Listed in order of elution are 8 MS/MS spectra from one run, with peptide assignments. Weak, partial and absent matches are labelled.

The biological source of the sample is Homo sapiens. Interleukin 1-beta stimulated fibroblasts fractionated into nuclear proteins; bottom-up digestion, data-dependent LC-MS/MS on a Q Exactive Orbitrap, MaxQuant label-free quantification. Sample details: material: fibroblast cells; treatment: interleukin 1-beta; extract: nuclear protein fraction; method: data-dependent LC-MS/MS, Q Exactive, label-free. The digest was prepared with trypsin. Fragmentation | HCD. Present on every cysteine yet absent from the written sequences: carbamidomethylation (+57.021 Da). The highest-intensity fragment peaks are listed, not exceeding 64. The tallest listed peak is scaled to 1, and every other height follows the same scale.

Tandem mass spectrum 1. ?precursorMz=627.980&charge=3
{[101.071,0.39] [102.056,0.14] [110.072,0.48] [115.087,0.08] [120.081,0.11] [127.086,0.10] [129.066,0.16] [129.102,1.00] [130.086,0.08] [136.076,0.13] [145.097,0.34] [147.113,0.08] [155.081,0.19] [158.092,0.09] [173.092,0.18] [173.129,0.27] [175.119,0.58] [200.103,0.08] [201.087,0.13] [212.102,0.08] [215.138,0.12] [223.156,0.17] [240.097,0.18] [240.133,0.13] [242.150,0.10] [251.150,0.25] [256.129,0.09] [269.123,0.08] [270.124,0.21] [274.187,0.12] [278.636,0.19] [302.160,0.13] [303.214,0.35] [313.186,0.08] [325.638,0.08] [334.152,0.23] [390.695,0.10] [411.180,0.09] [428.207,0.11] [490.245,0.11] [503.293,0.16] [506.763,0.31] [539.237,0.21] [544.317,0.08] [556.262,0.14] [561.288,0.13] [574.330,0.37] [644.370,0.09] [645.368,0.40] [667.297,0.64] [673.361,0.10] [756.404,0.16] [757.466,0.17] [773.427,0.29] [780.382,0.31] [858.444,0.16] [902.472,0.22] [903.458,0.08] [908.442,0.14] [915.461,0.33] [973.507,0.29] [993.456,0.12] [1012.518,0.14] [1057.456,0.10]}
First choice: HLCQQLQAEQAAAEKR with an M+1 precursor (prob. 75%); alternatively HLCQQLQ[Deamidated]AEQAAAEKR (prob. 10%)
Annotation, taking the likeliest candidate:
ion	m/z
imm(Q)	101.071
imm(E)	102.056
imm(H)	110.072
y1-NH3	158.092
int AE-CO	173.092
y1	175.119
int QA	200.103
int AE	201.087
a2	223.156
int QL	242.150
b2	251.150
b4^2	270.124
y2	303.214
int LQA	313.186
b5-NH3^2	325.638
b5^2	334.152
b6^2	390.695
b3	411.180
b8^2	490.245
y4	503.293
b4	539.237
y5	574.330
y6	645.368
b5	667.297
y7-NH3	756.404
y7	773.427
b6	780.382
y8	902.472
b7	908.442
y9	973.507

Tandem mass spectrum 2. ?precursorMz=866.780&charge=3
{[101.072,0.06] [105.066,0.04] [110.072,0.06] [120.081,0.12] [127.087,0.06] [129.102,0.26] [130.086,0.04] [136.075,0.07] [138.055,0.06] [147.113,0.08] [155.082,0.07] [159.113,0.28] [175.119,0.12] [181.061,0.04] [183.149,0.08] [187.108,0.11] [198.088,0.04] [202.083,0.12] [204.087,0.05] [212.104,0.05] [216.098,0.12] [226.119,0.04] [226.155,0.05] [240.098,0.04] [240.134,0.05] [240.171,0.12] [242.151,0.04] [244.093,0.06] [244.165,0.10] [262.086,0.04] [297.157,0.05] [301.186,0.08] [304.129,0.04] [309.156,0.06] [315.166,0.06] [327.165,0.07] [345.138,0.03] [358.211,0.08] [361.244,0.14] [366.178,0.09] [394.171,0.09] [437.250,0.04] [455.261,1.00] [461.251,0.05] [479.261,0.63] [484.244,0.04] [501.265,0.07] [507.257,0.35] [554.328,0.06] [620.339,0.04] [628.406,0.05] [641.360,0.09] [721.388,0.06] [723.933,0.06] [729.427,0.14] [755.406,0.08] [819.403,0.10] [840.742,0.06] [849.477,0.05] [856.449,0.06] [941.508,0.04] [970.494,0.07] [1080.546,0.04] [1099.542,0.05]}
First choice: SVSNLQKPTQSISQENTNSVPGGPK with an M+1 precursor (prob. 90%)
Mods: none
Chemical formula: C108H181N33O41
Share of listed intensity explained: 46%
Annotation:
ion	m/z
imm(Q)	101.072
y1-H2O	129.102
y1-NH3	130.086
y1	147.113
a2	159.113
b2	187.108
int PGG	212.104
y2-H2O	226.155
y2	244.165
int SNL-H2O	297.157
y3	301.186
int PGGP	309.156
int SNL	315.166
int PTQ	327.165
int SQE	345.138
y4	358.211
y5	455.261
b5-NH3	484.244
b5	501.265
y6	554.328
y7	641.360
y8	755.406
y9	856.449
y10	970.494
y11	1099.542

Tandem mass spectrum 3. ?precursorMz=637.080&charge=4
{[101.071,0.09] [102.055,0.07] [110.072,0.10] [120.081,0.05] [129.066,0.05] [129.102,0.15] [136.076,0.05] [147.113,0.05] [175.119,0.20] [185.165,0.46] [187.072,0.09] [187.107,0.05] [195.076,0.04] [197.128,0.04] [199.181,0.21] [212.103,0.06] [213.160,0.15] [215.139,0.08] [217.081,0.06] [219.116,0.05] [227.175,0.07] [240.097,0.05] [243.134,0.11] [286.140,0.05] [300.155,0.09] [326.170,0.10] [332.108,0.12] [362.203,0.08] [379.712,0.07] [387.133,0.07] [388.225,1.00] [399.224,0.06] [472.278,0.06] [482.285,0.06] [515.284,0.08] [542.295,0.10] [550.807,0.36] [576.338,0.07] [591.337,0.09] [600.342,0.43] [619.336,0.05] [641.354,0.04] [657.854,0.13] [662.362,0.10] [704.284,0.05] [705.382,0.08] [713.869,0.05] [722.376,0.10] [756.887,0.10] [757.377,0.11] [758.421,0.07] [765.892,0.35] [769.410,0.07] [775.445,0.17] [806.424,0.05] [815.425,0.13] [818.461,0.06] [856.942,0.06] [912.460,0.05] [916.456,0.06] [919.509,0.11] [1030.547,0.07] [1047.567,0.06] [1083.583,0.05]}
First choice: IVGELEQM[Oxidation]VSEDVPLDHRVHAR (prob. 90%)
Mods: oxidation on M8
Chemical formula: C108H177N33O36S
Share of listed intensity explained: 74%
Annotation:
ion	m/z
imm(Q)	101.071
imm(E)	102.055
imm(H)	110.072
y1	175.119
a2	185.165
int GE	187.072
int VS	187.107
int VP	197.128
b2	213.160
int EL-CO	215.139
int SE	217.081
int EL	243.134
int VGE	286.140
int GEL	300.155
int PLD	326.170
int SED	332.108
y6-NH3^2	379.712
y6^2	388.225
b4	399.224
y4	482.285
y9-NH3^2	542.295
y9^2	550.807
y10-H2O^2	591.337
y10^2	600.342
b6	641.354
y11^2	657.854
y12-NH3^2	713.869
y12^2	722.376
y13-H2O^2	756.887
y13-NH3^2	757.377
y6-NH3	758.421
y13^2	765.892
b7	769.410
y6	775.445
y14-H2O^2	806.424
y14^2	815.425
y9-NH3	1083.583

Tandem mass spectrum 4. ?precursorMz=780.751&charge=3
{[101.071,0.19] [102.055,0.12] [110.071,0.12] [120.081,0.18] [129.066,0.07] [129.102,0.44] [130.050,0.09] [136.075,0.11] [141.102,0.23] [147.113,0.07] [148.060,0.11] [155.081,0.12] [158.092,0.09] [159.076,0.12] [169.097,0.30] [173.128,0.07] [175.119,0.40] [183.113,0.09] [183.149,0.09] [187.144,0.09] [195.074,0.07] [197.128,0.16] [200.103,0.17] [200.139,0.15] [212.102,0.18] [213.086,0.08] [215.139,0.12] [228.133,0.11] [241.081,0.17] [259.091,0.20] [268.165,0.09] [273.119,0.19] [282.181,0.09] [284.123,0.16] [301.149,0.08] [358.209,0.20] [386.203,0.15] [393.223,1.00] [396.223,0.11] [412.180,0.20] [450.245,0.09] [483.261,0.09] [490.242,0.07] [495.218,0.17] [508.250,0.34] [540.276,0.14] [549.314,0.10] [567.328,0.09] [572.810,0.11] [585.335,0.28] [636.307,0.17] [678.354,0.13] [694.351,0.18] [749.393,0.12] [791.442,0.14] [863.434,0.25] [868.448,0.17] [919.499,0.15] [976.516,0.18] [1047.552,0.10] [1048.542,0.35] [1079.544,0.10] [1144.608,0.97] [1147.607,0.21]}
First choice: ASNIKAPGEQTVPALNLQN[Deamidated]AFR (prob. 98%)
Mods: deamidation on N19
Chemical formula: C102H166N30O33
Share of listed intensity explained: 65%
Annotation:
ion	m/z
imm(Q)	101.071
imm(E)	102.055
imm(F)	120.081
int AP-CO	141.102
int PG	155.081
y1-NH3	158.092
b2	159.076
int AP	169.097
y1	175.119
int VP	197.128
int KA	200.139
int NI	228.133
int VPA	268.165
b3	273.119
int PAL	282.181
int PGE	284.123
a4	358.209
b4	386.203
y3	393.223
int PALN	396.223
int PGEQ	412.180
b10-NH3^2	490.242
y4	508.250
b11-H2O^2	540.276
b6-H2O	567.328
y10^2	572.810
b6	585.335
y5	636.307
y6	749.393
y7	863.434
b9	868.448
y8	976.516
y9	1047.552
b11-H2O	1079.544
y10	1144.608

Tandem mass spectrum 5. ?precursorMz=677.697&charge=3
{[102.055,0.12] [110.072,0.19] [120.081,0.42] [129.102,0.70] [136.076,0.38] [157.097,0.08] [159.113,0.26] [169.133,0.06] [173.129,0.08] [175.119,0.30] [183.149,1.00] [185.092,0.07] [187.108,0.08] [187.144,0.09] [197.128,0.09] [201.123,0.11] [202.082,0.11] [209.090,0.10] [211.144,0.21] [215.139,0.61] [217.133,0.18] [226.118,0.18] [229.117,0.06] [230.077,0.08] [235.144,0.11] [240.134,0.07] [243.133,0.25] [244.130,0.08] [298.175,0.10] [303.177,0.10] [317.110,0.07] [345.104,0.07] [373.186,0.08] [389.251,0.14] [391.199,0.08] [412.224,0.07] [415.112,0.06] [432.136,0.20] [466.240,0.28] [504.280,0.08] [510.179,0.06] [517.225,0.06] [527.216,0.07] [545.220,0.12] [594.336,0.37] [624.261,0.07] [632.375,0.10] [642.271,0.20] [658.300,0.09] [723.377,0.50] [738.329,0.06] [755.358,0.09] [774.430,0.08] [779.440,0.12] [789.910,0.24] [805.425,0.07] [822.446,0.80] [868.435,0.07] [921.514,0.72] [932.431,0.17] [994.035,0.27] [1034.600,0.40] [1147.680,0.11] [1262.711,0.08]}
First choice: LEPISNDDLLVVEKYQR (prob. 99%)
Mods: none
Chemical formula: C90H147N23O30
Share of listed intensity explained: 62%
Annotation:
ion	m/z
imm(E)	102.055
imm(Y)	136.076
int IS-CO	173.129
y1	175.119
int PI-CO	183.149
int IS	201.123
int SN	202.082
int PI	211.144
a2	215.139
int DL	229.117
int ND	230.077
b2	243.133
int PIS	298.175
y2	303.177
int SND	317.110
int NDD	345.104
int SNDD	432.136
y3	466.240
y4	594.336
int PISNDD	642.271
y5	723.377
y13^2	789.910
y6-NH3	805.425
y6	822.446
y7	921.514
y8	1034.600
y9	1147.680
y10	1262.711

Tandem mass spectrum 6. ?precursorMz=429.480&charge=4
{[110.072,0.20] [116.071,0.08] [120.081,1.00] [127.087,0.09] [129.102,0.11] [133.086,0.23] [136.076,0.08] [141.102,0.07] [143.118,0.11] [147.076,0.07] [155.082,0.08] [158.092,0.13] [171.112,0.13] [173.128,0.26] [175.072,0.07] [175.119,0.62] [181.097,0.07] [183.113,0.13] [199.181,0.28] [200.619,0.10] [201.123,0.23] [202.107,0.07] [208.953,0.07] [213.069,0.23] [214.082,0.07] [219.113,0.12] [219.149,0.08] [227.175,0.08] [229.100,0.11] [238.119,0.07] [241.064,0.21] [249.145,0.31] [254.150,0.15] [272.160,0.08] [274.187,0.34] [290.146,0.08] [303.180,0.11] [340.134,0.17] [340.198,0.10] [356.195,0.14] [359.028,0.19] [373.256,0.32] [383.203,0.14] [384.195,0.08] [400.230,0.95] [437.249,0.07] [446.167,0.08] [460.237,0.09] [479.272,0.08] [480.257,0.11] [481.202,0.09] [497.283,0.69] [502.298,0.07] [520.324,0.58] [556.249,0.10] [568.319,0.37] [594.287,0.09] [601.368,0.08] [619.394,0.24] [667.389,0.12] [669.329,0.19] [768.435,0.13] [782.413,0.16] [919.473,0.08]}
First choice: SSGPTSLFAVTVAPPGAR (prob. 90%)
Mods: none
Chemical formula: C76H123N21O24
Share of listed intensity explained: 54%
Annotation:
ion	m/z
imm(F)	120.081
int GP-CO	127.087
int AV-CO	143.118
a2	147.076
int GP	155.082
y1-NH3	158.092
int AV	171.112
int SL-CO	173.128
b2	175.072
y1	175.119
int SL-H2O	183.113
y4^2	200.619
int SL	201.123
b3-H2O	214.082
int FA	219.113
y5^2	249.145
int AVT-H2O	254.150
int AVT	272.160
y3	303.180
y4-NH3	383.203
y4	400.230
y5-NH3	480.257
y5	497.283
y6	568.319
y7	667.389
y8	768.435

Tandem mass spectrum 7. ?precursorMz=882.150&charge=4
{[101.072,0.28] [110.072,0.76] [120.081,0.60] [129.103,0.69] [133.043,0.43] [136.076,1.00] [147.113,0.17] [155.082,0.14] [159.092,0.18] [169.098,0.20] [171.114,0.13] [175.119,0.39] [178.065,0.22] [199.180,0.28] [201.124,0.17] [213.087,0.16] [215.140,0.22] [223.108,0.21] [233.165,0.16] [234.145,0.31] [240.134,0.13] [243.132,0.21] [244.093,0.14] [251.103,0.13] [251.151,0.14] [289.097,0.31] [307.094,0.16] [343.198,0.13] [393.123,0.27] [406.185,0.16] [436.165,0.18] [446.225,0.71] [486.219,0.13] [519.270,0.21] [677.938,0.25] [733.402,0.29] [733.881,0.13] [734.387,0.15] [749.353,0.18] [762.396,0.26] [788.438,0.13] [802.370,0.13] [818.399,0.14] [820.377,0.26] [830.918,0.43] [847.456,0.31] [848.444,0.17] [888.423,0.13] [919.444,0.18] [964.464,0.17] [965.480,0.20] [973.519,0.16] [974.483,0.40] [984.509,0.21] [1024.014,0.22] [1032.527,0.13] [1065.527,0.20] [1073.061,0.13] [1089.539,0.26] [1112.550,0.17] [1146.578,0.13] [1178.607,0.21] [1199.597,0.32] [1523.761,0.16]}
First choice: YSCQFIEM[Oxidation]CLMVTADHGPAVSGAHNTIICAR (prob. 80%); alternatively YSCQFIEMCLM[Oxidation]VTADHGPAVSGAHNTIICAR (prob. 15%)
The fragments leave the site open.
Annotation, taking the likeliest candidate:
ion	m/z
imm(Q)	101.072
imm(H)	110.072
imm(F)	120.081
imm(C(cam))	133.043
imm(Y)	136.076
int GP	155.082
int PA	169.098
int AV	171.114
y1	175.119
int VT	201.124
int TI	215.140
a2	223.108
int IE	243.132
b2	251.103
int CQ	289.097
b3-H2O	393.123
y3	406.185
int CQF	436.165
y4	519.270
y6	733.402
y14^2	733.881
y14^2 iso1	734.387
y15^2	762.396
y16^2	830.918
y7	847.456
y17^2	888.423
y19-H2O^2	965.480
y19^2	974.483
y8	984.509
y20^2	1024.014
y21^2	1089.539
y10	1112.550
y11	1199.597
y15	1523.761

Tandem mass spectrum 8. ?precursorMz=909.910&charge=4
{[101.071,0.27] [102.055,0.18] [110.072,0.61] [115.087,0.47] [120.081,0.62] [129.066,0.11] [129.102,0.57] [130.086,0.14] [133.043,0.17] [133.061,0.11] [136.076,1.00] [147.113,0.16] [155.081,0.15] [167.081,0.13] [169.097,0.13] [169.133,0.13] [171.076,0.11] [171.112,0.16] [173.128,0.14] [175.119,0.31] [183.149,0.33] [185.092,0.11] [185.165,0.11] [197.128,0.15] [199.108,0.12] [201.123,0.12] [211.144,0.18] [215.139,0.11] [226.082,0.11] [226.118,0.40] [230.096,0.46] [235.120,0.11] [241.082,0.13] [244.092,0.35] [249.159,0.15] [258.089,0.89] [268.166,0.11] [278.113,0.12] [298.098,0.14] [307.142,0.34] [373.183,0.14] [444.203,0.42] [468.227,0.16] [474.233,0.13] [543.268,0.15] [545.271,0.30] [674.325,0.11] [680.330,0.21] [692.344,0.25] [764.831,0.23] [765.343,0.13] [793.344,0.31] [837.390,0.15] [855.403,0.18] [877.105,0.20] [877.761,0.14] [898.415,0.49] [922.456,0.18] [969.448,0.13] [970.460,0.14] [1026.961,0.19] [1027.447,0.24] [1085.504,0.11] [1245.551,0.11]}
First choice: TPQFAFYNEDQELPCPLGPGECYELHVHCK with an M+1 precursor (prob. 90%)
Mods: only the fixed ones
Chemical formula: C161H231N41O50S3
Share of listed intensity explained: 75%
Annotation:
ion	m/z
imm(Q)	101.071
imm(E)	102.055
imm(H)	110.072
imm(F)	120.081
y1-H2O	129.102
y1-NH3	130.086
imm(C(cam))	133.043
imm(Y)	136.076
y1	147.113
int GP	155.081
a2	171.112
int LP-CO	183.149
b2	199.108
int LP	211.144
int NE-H2O	226.082
int PQ	226.118
int PC-CO	230.096
int NE	244.092
int PC	258.089
int PLG	268.166
int YN	278.113
int HC	298.098
y2	307.142
y3	444.203
int LPCP	468.227
b4	474.233
y4	543.268
b5	545.271
b6-H2O	674.325
y5	680.330
b6	692.344
y12^2	764.831
y13^2	793.344
b7-H2O	837.390
b7	855.403
y15^2	898.415
y7	922.456
b8	969.448
y17^2	1026.961
y9	1245.551